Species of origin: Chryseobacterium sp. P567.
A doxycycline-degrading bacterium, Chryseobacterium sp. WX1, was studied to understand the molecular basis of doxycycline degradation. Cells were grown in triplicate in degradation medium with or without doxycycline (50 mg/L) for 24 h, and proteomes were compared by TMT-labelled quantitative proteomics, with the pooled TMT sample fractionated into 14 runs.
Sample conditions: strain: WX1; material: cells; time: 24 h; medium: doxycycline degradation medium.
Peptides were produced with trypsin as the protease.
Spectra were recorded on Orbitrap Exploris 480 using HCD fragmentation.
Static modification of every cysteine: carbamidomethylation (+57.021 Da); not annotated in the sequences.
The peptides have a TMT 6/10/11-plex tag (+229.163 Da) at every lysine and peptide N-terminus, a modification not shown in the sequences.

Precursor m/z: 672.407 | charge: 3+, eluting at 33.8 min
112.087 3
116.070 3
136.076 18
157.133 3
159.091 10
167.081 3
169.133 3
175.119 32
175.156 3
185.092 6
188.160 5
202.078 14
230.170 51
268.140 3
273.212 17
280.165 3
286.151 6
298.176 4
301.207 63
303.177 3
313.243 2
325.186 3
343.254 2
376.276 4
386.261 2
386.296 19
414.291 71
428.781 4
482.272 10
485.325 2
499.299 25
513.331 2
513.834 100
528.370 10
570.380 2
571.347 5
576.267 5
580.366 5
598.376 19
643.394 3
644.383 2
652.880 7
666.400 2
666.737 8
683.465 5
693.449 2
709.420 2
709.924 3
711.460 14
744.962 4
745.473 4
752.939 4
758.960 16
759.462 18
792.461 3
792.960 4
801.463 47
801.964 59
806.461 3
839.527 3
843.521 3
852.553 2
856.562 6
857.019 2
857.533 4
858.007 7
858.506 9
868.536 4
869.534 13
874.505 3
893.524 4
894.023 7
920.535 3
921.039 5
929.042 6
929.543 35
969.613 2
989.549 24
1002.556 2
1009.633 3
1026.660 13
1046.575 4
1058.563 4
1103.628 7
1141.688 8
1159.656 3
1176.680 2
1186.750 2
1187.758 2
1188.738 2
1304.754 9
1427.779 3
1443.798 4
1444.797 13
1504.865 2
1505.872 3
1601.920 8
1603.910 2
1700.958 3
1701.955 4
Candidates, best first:
- AIPSIYDGLKPVQR (almost certain)
Mods: only the fixed ones
Calculated monoisotopic mass: 2014.1981 Da
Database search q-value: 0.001
Observed mass: 2014.199 Da
Marked peaks: 513.834 y7++; 414.291 b2; 301.207 b1; 801.964 y12++ iso1; 230.170 tag ion; 801.463 y12++; 175.119 y1; 499.299 y4; 989.549 b7; 386.296 a2; 598.376 b4; 136.076 immonium Y; 759.462 b10++ iso1; 273.212 a1; 758.960 b10++; 711.460 b5; 1026.660 y7; 482.272 y4-NH3; 528.370 int GLK; 858.506 y13++ iso1; 1304.754 y9; 1601.920 y12; 1141.688 y8; 666.737 precursor-NH3+++; 652.880 y9++; 858.007 y13++; 185.092 int PS; 286.151 y2-NH3; 856.562 y5; 683.465 a5; 580.366 b4-H2O; 571.347 y8++; 576.267 int PSIYD; 752.939 y11++; 1046.575 b8; 428.781 y5++; 298.176 int IPS; 792.960 y12-H2O++ iso1; 280.165 int IPS-H2O; 167.081 int PS-H2O; 112.087 immonium R-NH3; 709.924 y10++ iso1; 325.186 int PVQ; 1009.633 y7-NH3; 1159.656 b9; 643.394 int DGLK; 303.177 y2; 839.527 y5-NH3; 792.461 y12-H2O++; 1505.872 y11 iso1; 666.400 precursor-H2O+++; 485.325 y6++; 857.019 b12++; 570.380 a4; 693.449 b5-H2O; 709.420 y10++; 1504.865 y11